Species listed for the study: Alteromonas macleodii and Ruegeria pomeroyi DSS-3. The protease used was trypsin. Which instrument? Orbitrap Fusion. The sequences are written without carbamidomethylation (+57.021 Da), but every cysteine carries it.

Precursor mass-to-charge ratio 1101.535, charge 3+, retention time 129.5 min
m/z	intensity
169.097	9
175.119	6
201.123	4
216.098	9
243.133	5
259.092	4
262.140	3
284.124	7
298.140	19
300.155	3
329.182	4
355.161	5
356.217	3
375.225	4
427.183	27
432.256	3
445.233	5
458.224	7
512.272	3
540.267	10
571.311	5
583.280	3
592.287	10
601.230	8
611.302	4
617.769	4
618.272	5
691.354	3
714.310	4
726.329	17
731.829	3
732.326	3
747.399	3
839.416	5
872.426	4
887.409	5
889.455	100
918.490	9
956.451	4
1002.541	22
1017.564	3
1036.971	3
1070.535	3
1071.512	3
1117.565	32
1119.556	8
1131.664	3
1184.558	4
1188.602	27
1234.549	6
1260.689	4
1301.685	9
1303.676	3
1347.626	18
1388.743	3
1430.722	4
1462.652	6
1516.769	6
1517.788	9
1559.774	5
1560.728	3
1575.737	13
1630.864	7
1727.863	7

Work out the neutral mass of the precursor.
Neutral mass = 3 × (m/z − 1.00728) = 3301.583 Da.

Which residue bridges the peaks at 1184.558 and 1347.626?
Here the gap is 163.068, a match for tyrosine (Y) with its residue mass of 163.063.

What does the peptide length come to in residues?
It has 30 residues.

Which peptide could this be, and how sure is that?
IDPGEAMDKNLYDLPAEELADIPTVCGSLR
How sure: secure

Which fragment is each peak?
{"169.097": "int PA", "175.119": "y1+", "201.123": "a2+", "243.133": "int EL", "259.092": "int EE", "284.124": "int PGE", "298.140": "int PAE", "300.155": "int LAD", "355.161": "int PGEA", "427.183": "int PAEE", "432.256": "y4+", "445.233": "y8++", "540.267": "int PAEEL", "592.287": "y5+", "601.230": "int PGEAMD", "611.302": "int PAEELA", "691.354": "y6+", "714.310": "b7+", "731.829": "b13++", "732.326": "b13++ M+1", "889.455": "y8+", "1002.541": "y9+", "1117.565": "y10+", "1184.558": "b11+", "1188.602": "y11+", "1301.685": "y12+", "1347.626": "b12+", "1430.722": "y13+", "1462.652": "b13+", "1559.774": "y14+", "1575.737": "b14+", "1727.863": "y16+"}

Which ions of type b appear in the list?
b7, b11, b12, b13 and b14.

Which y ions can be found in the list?
y1, y4, y5, y6, y8, y9, y10, y11, y12, y13, y14 and y16.

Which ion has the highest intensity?
Ion: y8+. m/z: 889.455. Corresponds to the last 8 residues (PTVCGSLR), charge 1+.